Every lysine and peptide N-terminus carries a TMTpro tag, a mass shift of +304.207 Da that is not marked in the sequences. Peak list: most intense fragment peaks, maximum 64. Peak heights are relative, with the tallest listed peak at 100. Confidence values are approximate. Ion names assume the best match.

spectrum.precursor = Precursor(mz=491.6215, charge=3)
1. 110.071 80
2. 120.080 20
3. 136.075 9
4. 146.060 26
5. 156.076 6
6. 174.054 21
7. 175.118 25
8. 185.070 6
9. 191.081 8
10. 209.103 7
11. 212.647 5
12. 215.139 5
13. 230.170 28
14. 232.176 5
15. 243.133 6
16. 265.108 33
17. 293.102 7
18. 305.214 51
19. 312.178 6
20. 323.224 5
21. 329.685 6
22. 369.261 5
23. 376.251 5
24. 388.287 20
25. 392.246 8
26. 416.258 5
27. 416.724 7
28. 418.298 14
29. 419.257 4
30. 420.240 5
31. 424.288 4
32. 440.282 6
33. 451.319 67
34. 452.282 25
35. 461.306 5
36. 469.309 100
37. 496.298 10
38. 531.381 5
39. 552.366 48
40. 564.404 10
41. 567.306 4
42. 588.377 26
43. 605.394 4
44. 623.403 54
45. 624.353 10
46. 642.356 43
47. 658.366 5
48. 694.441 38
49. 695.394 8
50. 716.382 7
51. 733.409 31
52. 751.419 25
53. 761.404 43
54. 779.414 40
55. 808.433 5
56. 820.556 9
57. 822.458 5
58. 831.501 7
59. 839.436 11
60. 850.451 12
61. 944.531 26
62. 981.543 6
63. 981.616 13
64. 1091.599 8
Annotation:
110.07,Imm-H
451.32,y1+
623.40,y3+
305.21,intact tag
552.37,y2+
642.36,b2+
761.40,b3-H2O+
779.41,b3+
694.44,y4+
452.28,b1+
751.42,a3+
120.08,Imm-F
850.45,b4+
416.72,b4-H2O++
209.10,internal-HA
831.50,y5+
822.46,a4+
416.26,y5++
424.29,a1+
605.39,y3-H2O+
Top candidate: FW(+3.99)HAATK - 0.90
Mods: oxidation to kynurenine on W2; Elemental formula: C57[13C]14H107N13[15N]4O16; Share of listed intensity explained: 51%; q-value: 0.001; Order taken from the database: none

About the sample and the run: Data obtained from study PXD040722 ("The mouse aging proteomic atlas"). Species: Mus musculus. The sample: strain: C57BL/6J; genotype: wild type; mixed in run: ages 6, 15, 24 and 30 months. The proteins were cleaved with trypsin. Spectra were acquired on Orbitrap Fusion Lumos.